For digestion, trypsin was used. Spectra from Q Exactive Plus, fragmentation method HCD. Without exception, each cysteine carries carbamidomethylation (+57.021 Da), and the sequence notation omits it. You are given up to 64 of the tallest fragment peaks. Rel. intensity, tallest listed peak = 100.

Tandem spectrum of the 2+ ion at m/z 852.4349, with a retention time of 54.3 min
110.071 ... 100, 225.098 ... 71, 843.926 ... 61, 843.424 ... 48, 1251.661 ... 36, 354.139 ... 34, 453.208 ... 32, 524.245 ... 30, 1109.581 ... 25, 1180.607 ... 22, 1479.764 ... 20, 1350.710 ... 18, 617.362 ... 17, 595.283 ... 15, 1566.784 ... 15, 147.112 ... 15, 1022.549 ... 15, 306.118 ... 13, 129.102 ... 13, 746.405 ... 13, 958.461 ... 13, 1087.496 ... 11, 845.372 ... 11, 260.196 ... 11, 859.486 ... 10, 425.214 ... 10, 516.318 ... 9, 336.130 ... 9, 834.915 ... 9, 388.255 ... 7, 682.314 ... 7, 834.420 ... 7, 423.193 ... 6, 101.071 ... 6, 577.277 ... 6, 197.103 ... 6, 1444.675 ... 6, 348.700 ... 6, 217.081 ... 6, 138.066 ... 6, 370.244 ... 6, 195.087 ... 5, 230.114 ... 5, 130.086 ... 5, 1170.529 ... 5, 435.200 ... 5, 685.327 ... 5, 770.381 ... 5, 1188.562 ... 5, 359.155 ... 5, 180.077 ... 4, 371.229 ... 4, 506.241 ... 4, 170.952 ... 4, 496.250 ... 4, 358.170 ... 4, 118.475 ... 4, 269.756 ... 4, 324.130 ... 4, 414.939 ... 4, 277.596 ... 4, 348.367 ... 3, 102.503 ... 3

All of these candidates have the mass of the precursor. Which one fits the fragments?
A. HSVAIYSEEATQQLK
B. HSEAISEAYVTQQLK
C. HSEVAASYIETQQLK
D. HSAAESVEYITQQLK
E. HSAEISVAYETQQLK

C, peptide HSEVAASYIETQQLK. The matched b and y ions number 11 for A, 13 for B, 26 for C, 13 for D and 13 for E.

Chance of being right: 0.99
Ions assigned:
110.071	imm. H
225.098	b2
843.926	precursor-NH3 2+
843.424	precursor-H2O 2+
1251.661	y11
354.139	b3
453.208	b4
524.245	b5
1109.581	y9
1180.607	y10
1479.764	y13
1350.710	y12
617.362	y5
595.283	b6
1566.784	y14
147.112	y1
1022.549	y8
129.102	y1-H2O
746.405	y6
958.461	b9
1087.496	b10
845.372	b8
260.196	y2
859.486	y7
425.214	a4
516.318	y4
336.130	b3-H2O
388.255	y3
682.314	b7
423.193	b8 2+
101.071	imm. Q
577.277	b6-H2O
197.103	a2
1444.675	b13
217.081	int. SE
370.244	y3-H2O
230.114	int. TQ
130.086	y1-NH3
1170.529	b11-H2O
435.200	b4-H2O
770.381	b14-H2O 2+
1188.562	b11
359.155	int. ETQ
371.229	y3-NH3
506.241	b5-H2O
496.250	a5
358.170	int. TQQ